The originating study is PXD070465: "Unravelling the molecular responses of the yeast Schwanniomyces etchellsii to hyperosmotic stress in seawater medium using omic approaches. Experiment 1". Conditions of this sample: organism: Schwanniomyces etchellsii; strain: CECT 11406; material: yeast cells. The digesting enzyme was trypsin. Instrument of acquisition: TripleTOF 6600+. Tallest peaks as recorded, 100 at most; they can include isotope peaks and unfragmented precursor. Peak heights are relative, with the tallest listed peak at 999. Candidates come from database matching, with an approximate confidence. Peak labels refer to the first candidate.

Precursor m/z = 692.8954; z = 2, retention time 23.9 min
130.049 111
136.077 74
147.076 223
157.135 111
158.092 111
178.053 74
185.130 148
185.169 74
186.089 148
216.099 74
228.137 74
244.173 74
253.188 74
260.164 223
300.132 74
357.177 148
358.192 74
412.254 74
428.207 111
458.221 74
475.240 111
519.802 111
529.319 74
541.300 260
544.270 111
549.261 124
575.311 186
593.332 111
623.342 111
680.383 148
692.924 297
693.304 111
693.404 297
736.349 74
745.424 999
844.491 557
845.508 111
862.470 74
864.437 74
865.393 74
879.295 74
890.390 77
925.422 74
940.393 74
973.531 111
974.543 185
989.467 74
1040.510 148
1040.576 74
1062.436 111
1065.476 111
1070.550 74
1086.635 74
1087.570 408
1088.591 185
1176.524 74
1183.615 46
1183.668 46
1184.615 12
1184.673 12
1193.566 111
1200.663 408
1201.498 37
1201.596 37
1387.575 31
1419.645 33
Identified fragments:
  575.311 y5
  745.424 y7 +GI
  844.491 y8 +V
  1087.570 y10 +NE
  1200.663 y11 +L
  185.130 b2 +AI
  412.254 b4 +LN
  541.300 b5 +E
  973.531 b9
  1070.550 y10-NH3
  1183.615 y11-NH3
  623.342 b6-NH3
  157.135 a2
  357.177 LNE internal
  136.077 Imm-Y
  1184.615 y11-NH3 iso1
Possible sequences:
  AILNEVGIYPAPK: very high
PTMs: none; Elemental formula: C65H105N15O18; Intensity explained: 42%; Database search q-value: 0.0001; Observed mass: 1383.776 Da; Order not shown by the fragments: A1-I2, G7-I8, P10-K13